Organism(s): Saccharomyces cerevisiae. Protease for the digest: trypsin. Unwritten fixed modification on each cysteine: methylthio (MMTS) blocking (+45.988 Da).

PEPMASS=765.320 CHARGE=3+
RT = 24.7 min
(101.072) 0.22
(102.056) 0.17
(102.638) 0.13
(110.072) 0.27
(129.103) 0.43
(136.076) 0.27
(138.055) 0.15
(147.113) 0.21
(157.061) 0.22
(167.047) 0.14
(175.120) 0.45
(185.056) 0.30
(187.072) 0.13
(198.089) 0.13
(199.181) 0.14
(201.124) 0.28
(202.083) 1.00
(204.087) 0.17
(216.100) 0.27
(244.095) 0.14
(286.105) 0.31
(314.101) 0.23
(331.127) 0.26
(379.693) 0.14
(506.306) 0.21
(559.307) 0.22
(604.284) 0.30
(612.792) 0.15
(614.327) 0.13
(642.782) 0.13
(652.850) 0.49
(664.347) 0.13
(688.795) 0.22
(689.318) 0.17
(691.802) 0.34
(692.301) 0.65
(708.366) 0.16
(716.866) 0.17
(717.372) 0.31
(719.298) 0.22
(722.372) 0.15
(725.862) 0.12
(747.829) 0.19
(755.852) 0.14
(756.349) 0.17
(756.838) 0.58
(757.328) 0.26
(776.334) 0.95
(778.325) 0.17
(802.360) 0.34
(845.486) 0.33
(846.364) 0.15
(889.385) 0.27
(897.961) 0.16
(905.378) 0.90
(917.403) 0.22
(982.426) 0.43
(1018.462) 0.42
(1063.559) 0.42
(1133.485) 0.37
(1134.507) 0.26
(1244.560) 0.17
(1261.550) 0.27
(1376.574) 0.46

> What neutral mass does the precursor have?
2292.938 Da, from (m/z − 1.00728) × 3.

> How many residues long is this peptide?
It contains 20 residues.

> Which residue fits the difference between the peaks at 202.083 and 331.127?
Observed 129.044, residue mass 129.043, matched to glutamate (E).

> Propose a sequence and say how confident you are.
{"SNEGESTNVDQDIEGDEYHR": 0.99}

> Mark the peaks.
175.12 y1
604.28 y4
776.33 y6
905.38 y7
1018.46 y8
1133.49 y9
1261.55 y10
1376.57 y11
688.80 y11²⁺
889.39 y15²⁺
982.43 y17²⁺
202.08 b2
331.13 b3
185.06 b2-NH3
314.10 b3-NH3
187.07 int EG
198.09 int TN-H2O
216.10 int TN
244.10 int NE
101.07 imm. Q
102.06 imm. E
110.07 imm. H
136.08 imm. Y

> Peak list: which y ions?
y1, y4, y6, y7, y8, y9, y10, y11, y15 and y17.